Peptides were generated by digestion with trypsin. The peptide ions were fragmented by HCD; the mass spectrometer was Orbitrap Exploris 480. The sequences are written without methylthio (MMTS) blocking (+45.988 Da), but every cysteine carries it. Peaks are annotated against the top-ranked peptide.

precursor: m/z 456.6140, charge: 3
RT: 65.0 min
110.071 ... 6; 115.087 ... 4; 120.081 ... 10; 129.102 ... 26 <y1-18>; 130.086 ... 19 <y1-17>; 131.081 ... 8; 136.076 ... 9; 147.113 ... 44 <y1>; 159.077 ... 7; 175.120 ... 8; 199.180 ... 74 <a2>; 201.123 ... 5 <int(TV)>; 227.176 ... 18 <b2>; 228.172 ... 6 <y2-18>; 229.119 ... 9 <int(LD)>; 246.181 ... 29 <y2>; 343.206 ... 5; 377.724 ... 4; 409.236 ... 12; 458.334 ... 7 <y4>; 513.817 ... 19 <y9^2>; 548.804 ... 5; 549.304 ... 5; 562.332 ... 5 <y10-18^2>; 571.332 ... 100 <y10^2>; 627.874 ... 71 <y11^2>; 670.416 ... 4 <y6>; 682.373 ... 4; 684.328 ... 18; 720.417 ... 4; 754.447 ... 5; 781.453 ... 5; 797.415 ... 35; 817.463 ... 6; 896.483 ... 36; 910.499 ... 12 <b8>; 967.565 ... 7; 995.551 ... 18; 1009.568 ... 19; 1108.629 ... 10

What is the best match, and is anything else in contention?
LLDTVRPDIVVK, very high